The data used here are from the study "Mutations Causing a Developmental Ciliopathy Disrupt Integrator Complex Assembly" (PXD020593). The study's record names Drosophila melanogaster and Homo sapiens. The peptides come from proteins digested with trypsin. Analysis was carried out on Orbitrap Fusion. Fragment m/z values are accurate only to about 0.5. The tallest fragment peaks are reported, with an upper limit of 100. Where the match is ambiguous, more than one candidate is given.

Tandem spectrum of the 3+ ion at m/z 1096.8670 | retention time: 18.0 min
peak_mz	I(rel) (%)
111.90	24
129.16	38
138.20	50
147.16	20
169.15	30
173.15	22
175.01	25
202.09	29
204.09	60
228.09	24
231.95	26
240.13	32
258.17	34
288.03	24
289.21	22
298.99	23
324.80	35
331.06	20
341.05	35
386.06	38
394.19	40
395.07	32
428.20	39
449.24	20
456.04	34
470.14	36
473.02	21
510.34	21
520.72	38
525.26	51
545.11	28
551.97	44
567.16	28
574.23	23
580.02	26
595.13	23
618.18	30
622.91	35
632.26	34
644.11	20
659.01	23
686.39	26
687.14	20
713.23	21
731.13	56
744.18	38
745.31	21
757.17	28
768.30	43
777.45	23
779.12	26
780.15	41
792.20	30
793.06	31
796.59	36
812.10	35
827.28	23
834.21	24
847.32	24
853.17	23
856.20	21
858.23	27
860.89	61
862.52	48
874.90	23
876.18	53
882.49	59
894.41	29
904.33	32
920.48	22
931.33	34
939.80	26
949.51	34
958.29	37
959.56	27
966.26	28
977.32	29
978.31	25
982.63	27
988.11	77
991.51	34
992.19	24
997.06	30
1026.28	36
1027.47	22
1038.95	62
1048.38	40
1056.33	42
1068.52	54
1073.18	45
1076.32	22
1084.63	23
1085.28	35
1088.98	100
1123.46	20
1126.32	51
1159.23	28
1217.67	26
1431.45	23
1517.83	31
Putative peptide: QQTAPAASETLDTPASPPAEDAAAQESKPPPSK, good
Calculated mass: 3287.5794 Da | Error: -0.1 ppm | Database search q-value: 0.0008 | From protein: Without children, isoform B (woc, A8JRE3) | Taxon: Drosophila melanogaster | Order taken from the database: Q1-L11, A19-E20, D21-A23, A24-K28, P31-S32
Ions assigned: y1 = 147.16 | y3 = 331.06 | y4 = 428.20 | y5 = 525.26 | y10 = 1068.52 | y16^2 = 812.10 | y17^2 = 860.89 | y17^3 = 574.23 | y18^2 = 904.33 | y19^2 = 939.80 | y20^2 = 988.11 | y20^3 = 659.01 | y21^2 = 1038.95 | y22^3 = 731.13 | b17^2 = 834.21 | b18^2 = 882.49 | b20^2 = 982.63 | b29^2 = 1431.45 | y1-18 or b2^2 = 129.16